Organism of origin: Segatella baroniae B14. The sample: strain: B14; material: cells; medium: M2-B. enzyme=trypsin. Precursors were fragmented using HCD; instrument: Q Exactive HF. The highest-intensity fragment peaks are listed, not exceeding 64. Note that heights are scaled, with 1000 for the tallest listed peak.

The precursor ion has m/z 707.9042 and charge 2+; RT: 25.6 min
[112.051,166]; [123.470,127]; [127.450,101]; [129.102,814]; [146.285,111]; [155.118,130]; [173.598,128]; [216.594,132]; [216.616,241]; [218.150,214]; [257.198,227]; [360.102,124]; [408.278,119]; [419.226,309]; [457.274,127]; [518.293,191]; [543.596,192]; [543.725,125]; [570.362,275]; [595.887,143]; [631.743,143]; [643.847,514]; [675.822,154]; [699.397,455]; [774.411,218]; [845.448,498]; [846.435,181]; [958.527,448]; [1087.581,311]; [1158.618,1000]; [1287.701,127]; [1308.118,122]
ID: KKAEIAQQVSNAK
P(correct): 99%
Modified residues: none
Elemental formula: C60H107N19O20
Calculated monoisotopic mass: 1413.7940 Da
Share of listed intensity explained: 69%
Backbone bonds with an ion: 9 of 12
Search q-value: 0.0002
Source protein: Immunogenic 23 kDa lipoprotein PG3 (PBR_1942, D8DWB4)
Position in protein: 80-92
Taxon: Segatella baroniae
Observed mass: 1413.794 Da
Fragment assignments: y1-H2O at 129.102; y2 at 218.150; b2 at 257.198; y4 at 419.226; b4 at 457.274; y5 at 518.293; b5 at 570.362; y12++ at 643.847; p-NH3++ at 699.397; y7 at 774.411; y8 at 845.448; y9 at 958.527; y10 at 1087.581; y11 at 1158.618